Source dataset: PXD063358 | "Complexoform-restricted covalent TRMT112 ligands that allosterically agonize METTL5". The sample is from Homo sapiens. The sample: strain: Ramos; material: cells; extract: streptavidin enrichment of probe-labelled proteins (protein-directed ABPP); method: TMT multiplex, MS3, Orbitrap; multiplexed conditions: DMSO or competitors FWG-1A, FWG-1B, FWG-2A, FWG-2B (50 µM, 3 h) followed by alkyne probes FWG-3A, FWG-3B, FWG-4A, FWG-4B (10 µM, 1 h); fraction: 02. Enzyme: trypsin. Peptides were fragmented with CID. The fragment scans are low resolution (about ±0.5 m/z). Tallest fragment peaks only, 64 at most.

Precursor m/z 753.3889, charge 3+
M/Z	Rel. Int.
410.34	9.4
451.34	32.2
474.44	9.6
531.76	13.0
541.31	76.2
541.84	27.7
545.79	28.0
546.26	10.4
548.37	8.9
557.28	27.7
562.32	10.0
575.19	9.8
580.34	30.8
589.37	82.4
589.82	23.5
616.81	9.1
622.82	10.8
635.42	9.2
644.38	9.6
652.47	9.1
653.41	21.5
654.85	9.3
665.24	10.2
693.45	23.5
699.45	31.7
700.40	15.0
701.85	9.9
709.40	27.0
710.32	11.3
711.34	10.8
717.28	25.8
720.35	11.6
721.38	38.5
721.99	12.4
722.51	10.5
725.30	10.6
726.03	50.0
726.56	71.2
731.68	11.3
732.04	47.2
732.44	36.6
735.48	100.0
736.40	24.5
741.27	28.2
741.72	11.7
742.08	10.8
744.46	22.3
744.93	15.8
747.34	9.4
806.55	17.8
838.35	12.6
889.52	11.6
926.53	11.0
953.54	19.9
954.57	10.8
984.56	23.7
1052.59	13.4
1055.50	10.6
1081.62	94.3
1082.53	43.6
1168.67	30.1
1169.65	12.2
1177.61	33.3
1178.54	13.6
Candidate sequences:
- [+304.2071]-AM[+15.9949]VSPFHSPPSTPSSPGVR (0.90)
Modified residues: a TMTpro tag on the N-terminus and oxidation on M2; Elemental formula: C93[13C]7H157N25[15N]2O30S; Precursor error: -1.6 ppm
Annotation:
* 699.45 = y7
* 984.56 = y10
* 1081.62 = y11
* 541.31 = y11^2
* 1168.67 = y12
* 653.41 = y13^2
* 709.40 = b4
* 806.55 = b5
* 953.54 = b6
* 545.79 = b7^2
* 1177.61 = b8
* 589.37 = b8^2
* 410.34 = y4-H2O
* 700.40 = y7 iso1
* 710.32 = b4 iso1
* 954.57 = b6 iso1
* 1082.53 = y11 iso1
* 1169.65 = y12 iso1
* 1178.54 = b8 iso1